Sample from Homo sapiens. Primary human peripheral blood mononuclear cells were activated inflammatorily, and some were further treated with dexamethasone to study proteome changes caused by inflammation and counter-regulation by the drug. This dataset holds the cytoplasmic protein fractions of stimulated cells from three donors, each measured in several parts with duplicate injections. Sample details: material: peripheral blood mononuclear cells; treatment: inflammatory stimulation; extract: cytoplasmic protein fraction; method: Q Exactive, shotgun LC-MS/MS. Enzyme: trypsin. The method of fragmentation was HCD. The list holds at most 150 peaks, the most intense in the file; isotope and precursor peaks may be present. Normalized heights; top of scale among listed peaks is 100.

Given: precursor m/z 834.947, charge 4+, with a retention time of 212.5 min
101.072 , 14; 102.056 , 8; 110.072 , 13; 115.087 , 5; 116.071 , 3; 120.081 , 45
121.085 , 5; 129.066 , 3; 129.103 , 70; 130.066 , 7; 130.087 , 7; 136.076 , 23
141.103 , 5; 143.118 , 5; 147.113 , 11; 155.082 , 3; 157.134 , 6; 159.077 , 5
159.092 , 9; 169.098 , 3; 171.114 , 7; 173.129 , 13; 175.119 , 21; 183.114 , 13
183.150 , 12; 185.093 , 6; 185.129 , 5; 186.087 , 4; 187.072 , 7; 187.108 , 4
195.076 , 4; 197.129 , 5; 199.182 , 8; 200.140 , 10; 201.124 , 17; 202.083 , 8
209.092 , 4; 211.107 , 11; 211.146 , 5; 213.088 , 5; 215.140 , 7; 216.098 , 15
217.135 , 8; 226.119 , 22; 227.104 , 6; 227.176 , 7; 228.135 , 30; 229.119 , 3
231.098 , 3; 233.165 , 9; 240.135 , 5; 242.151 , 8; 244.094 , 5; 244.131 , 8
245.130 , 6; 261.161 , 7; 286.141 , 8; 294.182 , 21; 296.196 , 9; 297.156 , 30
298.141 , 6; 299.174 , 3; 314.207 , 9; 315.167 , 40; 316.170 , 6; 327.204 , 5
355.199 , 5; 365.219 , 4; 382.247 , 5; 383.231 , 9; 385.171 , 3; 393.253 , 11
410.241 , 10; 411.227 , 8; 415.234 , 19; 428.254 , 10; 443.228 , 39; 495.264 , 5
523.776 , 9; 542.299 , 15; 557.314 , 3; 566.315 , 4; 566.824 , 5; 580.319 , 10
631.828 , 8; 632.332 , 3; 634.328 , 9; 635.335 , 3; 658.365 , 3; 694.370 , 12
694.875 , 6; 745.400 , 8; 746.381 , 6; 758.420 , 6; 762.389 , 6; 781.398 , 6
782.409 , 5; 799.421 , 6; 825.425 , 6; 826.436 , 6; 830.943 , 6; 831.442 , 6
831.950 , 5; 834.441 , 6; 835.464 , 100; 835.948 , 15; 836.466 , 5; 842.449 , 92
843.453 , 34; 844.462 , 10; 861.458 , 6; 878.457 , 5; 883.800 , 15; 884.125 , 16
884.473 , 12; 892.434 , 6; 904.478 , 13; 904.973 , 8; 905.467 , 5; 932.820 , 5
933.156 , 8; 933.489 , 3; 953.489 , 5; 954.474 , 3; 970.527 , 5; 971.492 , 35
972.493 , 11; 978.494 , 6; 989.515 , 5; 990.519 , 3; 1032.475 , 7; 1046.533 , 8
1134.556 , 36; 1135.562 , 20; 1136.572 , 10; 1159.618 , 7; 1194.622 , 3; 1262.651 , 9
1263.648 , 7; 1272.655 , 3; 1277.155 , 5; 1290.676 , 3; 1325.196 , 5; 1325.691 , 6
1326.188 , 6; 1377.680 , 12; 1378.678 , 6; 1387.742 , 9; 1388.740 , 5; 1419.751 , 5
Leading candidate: LNSLLFPPARPDQVQGLIDKYEPSGINAQR (prob. 90%)
Theoretical neutral mass: 3335.7626 Da
Intensity explained: 55%
Protein: 1-phosphatidylinositol 4,5-bisphosphate phosphodiesterase beta-2 (PLCB2, Q00722)
Peak annotations:
ion	m/z
imm(Q)	101.072
imm(E)	102.056
imm(F)	120.081
imm(F) isotope	121.085
imm(Y)	136.076
PA-CO internal	141.103
GL-CO internal	143.118
PA internal	169.098
GL internal	171.114
SL-CO internal	173.129
y1	175.119
SL-H2O internal	183.114
PS internal	185.093
QG internal	186.087
LL-CO internal	199.182
a2	200.140
SL internal	201.124
NS internal	202.083
EP-H2O internal	209.092
b2-NH3	211.107
PD internal	213.088
DQ-CO internal	216.098
FP-CO internal	217.135
EP internal	227.104
LL internal	227.176
b2	228.135
ID internal	229.119
LF-CO internal	233.165
DQ internal	244.094
DK internal	244.131
FP internal	245.130
LF internal	261.161
SLL-H2O internal	296.196
b3-H2O	297.156
b3-NH3	298.141
QGL internal	299.174
SLL internal	314.207
b3	315.167
b3 isotope	316.170
PSGI internal	355.199
b4-H2O	410.241
b4-NH3	411.227
b4	428.254
y11++	631.828
y11++ isotope	632.332
PPARPD internal	634.328
PPARPD internal isotope	635.335
y6	658.365
y7	745.400
y8-NH3	825.425
y8-NH3 isotope	826.436
y15++	830.943
y15++ isotope	831.442
y15++ 2nd isotope	831.950
y8	842.449
y8 isotope	843.453
y8 2nd isotope	844.462
y24+++	883.800
y25+++	932.820
y25+++ isotope	933.156
y25+++ 2nd isotope	933.489
y9-H2O	953.489
y9-NH3	954.474
y26+++	970.527
y9	971.492
y9 isotope	972.493
y10	1134.556
y10 isotope	1135.562
y10 2nd isotope	1136.572
y11	1262.651
y11 isotope	1263.648
y24++	1325.196
y24++ isotope	1325.691
y24++ 2nd isotope	1326.188
y12	1377.680
y12 isotope	1378.678